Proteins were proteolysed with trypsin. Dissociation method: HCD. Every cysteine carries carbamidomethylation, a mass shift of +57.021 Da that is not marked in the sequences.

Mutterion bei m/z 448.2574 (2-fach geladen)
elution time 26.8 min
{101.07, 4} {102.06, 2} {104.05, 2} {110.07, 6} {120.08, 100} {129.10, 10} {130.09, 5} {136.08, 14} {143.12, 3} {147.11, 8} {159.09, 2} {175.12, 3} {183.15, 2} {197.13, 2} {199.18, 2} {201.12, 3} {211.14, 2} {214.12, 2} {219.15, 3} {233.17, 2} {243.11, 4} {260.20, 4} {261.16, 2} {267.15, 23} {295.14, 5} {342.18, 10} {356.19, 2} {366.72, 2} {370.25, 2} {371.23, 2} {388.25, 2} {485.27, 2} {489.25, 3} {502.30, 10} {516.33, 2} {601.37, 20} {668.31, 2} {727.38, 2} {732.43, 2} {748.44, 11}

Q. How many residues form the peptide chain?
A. Its length is 7 residues.

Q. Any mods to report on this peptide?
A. Modifications to report: none.

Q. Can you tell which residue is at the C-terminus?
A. Lysine (K)

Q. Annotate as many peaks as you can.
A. y1 +K 147.11 | y2 +I 260.20 | y3 +Q 388.25 | y4 +N 502.30 | y5 +V 601.37 | y6 +F 748.44 | b2 +FF 295.14 | y1-H2O 129.10 | y1-NH3 130.09 | y3-H2O 370.25 | y3-NH3 371.23 | y4-NH3 485.27 | a2 267.15 | internal-VN 214.12 | internal-NQ 243.11 | internal-VNQ 342.18 | internal-NQI 356.19 | internal-FVNQ 489.25 | Q immonium 101.07 | F immonium 120.08

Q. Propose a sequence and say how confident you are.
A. FFVNQIK
ID confidence: very high